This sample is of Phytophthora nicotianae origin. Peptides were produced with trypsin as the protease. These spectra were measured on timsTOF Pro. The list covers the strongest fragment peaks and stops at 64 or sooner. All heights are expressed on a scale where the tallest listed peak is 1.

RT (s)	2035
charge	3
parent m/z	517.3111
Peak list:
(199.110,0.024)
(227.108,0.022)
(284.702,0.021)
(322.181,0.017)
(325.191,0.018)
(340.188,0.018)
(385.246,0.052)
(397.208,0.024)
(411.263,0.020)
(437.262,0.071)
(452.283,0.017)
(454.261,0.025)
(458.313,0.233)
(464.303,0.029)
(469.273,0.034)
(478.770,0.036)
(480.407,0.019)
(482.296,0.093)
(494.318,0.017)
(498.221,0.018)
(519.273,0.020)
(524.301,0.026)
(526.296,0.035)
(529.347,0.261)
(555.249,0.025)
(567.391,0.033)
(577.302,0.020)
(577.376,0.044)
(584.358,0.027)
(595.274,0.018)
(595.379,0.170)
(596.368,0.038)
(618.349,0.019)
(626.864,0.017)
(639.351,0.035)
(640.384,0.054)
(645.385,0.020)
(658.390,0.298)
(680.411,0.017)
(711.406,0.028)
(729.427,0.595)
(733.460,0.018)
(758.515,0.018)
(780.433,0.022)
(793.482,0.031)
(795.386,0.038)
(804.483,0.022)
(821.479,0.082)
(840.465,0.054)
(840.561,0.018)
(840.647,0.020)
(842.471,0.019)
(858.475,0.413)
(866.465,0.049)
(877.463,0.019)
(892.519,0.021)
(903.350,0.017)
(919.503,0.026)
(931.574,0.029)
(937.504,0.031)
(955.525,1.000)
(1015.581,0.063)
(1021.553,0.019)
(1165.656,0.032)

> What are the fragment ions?
int(LPE) = 340.188 | b4 = 385.246 | y4 = 458.313 | b5 = 482.296 | int(PEAEA) = 498.221 | y10-17^2 = 526.296 | y5 = 529.347 | a6 = 567.391 | b6-18 = 577.376 | b6 = 595.379 | y6-18 = 640.384 | y6 = 658.390 | y7-18 = 711.406 | y7 = 729.427 | a8 = 793.482 | b8 = 821.479 | y8-18 = 840.465 | y8 = 858.475 | b9 = 892.519 | y9-18 = 937.504 | y9 = 955.525 | b10 = 1021.553 | y11 = 1165.656

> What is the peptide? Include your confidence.
LLASPLPEAEAGILR
How sure: strong, 90%

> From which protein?
Annexin (Annexin) Family (AM587_10006581, A0A0W8DM90), residues 90 to 104; it is shared, with other genes numbering 1.

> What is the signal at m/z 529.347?
Assignment for m/z 529.347: y5, i.e. the last 5 residues (AGILR), charge 1+.